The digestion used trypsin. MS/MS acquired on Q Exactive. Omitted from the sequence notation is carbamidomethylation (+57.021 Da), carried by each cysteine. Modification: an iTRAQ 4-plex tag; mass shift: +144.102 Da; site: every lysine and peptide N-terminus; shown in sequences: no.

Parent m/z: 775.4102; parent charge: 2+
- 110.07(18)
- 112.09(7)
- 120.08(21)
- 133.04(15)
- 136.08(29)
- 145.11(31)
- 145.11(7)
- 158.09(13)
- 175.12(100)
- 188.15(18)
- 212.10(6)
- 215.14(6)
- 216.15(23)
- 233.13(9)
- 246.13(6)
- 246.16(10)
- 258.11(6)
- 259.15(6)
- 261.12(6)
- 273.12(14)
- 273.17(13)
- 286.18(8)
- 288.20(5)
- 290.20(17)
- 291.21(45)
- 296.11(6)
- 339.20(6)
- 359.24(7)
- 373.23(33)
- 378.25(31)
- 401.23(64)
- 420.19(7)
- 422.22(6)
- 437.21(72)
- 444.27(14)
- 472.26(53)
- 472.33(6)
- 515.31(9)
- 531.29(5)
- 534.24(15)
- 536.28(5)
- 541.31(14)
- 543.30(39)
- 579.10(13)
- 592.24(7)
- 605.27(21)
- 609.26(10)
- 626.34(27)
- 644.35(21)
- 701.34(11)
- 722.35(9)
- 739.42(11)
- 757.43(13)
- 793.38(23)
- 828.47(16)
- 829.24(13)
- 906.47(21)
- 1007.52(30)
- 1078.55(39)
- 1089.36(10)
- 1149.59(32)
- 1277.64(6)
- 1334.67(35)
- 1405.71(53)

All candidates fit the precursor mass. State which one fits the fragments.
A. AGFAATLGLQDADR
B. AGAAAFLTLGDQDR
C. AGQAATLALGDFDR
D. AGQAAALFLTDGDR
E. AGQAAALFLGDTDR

Answer: C, AGQAATLALGDFDR.

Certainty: 0.99
Fragment assignments:
175.12,y1
437.21,y3
609.26,y5
722.35,y6
793.38,y7
906.47,y8
1007.52,y9
1078.55,y10
1149.59,y11
1277.64,y12
1334.67,y13
216.15,b1
273.17,b2
401.23,b3
472.26,b4
543.30,b5
644.35,b6
757.43,b7
828.47,b8
158.09,y1-NH3
273.12,y2-NH3
420.19,y3-NH3
534.24,y4-H2O
592.24,y5-NH3
626.34,b6-H2O
739.42,b7-H2O
188.15,a1
373.23,a3
444.27,a4
515.31,a5
215.14,internal TL
286.18,internal ATL
112.09,immonium R-NH3
120.08,immonium F
145.11,intact tag